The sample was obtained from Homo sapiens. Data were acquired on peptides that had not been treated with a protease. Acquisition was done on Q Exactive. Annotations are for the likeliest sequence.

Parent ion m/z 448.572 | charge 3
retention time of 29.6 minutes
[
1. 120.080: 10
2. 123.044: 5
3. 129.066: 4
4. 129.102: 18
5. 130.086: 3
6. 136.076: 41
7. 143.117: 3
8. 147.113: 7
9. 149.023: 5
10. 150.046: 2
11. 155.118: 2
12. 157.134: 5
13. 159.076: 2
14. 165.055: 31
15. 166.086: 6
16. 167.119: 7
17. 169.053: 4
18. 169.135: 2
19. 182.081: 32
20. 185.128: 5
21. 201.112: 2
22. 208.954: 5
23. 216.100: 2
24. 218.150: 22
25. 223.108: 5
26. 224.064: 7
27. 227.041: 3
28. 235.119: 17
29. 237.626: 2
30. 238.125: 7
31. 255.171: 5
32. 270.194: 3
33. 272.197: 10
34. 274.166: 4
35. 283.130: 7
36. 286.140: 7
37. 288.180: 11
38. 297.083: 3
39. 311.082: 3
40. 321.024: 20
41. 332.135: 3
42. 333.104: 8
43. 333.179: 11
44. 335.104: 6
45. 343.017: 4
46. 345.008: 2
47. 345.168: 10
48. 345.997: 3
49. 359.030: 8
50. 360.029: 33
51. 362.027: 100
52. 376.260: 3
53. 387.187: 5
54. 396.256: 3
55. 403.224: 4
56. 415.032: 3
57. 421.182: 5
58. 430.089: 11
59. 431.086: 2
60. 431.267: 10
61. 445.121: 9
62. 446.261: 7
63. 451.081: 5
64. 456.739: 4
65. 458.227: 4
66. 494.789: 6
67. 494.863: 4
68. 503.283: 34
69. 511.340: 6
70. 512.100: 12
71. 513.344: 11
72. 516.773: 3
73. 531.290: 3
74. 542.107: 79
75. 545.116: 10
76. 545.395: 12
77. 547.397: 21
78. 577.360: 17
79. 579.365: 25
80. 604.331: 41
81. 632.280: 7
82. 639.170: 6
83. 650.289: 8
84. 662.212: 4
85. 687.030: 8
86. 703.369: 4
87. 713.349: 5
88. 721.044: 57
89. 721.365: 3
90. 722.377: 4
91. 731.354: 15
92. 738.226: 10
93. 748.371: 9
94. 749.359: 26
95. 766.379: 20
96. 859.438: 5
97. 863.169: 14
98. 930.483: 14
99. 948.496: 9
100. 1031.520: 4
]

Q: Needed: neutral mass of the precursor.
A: 1342.694 Da, the result of (m/z minus 1.00728) times 3.

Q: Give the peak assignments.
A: immonium Y 136.076; y1 182.081; b2 235.119; y2 283.130; b3-H2O 345.168; y7-H2O^2 403.224; b10^2 531.290; b6-H2O 632.280; b6 650.289; a7 721.365; b7-H2O 731.354; b7 749.359; b8-H2O 859.438; b9-H2O 930.483; b9 948.496

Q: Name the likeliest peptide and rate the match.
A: HPQGTEVKAITY
Estimated confidence: 0.99

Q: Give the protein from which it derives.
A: Protein archease (ZBTB8OS, Q8IWT0), residues 137 to 148.